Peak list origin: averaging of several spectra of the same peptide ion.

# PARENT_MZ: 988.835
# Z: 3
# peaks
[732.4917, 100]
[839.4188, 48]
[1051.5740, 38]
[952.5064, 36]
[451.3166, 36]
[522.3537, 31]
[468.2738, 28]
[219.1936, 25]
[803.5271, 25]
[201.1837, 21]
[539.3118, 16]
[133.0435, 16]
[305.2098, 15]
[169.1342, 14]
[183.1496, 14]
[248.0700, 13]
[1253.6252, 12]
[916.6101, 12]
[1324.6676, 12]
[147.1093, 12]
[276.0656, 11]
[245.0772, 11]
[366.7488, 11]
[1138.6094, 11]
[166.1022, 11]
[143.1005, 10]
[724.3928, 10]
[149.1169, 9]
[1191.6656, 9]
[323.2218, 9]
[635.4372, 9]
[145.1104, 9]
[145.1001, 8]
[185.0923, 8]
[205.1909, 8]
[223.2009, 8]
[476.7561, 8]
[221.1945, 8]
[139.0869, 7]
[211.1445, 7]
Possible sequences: {"(itraq8)-YAGQDIVSN(deam)ASC(cam)TTN(deam)C(cam)LAPLAK(itraq8)": "99%"}
Formula: C112[13C]14H206N32[15N]2O43S2
Calculated monoisotopic mass: 2963.4830 Da
Bond coverage: 16 of 21
Taxon: Escherichia coli
Order not shown by the fragments: G3-Q4, S11-T14, N15-C16
Peak identities: 133.0435 (imm(C(cam))), 183.1496 (PL-CO internal), 211.1445 (PL internal), 248.0700 (SC(cam) internal), 276.0656 (N(deam)C(cam) internal), 305.2098 (intact tag), 366.7488 (y4²⁺), 451.3166 (y1), 468.2738 (b1), 522.3537 (y2), 539.3118 (b2), 635.4372 (y3), 724.3928 (b4), 732.4917 (y4), 803.5271 (y5), 839.4188 (b5), 916.6101 (y6), 952.5064 (b6), 1051.5740 (b7), 1138.6094 (b8), 1191.6656 (y8), 1253.6252 (b9), 1324.6676 (b10)

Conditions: Taxon: Escherichia coli. These are HCD spectra.